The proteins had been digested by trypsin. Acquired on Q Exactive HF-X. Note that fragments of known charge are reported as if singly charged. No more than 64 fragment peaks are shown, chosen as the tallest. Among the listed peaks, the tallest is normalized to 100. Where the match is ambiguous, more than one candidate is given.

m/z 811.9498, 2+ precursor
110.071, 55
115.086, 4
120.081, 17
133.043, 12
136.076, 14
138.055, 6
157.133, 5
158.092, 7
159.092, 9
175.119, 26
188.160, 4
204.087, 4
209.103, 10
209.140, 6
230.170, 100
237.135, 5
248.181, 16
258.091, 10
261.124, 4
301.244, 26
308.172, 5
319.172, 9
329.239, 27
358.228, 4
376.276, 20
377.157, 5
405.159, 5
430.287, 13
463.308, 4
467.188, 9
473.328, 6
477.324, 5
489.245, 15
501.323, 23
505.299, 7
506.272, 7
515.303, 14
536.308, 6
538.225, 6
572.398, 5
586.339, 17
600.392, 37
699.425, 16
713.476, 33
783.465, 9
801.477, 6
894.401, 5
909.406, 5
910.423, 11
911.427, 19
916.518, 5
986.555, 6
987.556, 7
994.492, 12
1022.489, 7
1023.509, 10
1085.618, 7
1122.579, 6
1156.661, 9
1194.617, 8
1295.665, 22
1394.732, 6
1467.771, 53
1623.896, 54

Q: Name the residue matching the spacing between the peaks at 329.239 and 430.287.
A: A difference of 101.048 is observed; it matches threonine (T), residue mass 101.048.

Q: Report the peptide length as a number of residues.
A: Its length is 12 residues.

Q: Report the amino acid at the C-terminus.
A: That is arginine (R).

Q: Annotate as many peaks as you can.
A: 175.119 -> y1, 506.272 -> y4, 910.423 -> y7, 1023.509 -> y8, 1122.579 -> y9, 329.239 -> b1, 430.287 -> b2, 501.323 -> b3, 600.392 -> b4, 713.476 -> b5, 158.092 -> y1-NH3, 489.245 -> y4-NH3, 301.244 -> a1, 473.328 -> a3, 572.398 -> a4, 405.159 -> int(PC[+57.0215]F), 120.081 -> imm. F, 133.043 -> imm. C(cam), 136.076 -> imm. Y, 230.170 -> whole tag

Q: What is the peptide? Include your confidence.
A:
1. [+229.1629]-VTAVIPC[+57.0215]FPYAR	almost certain

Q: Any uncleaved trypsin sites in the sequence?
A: None present.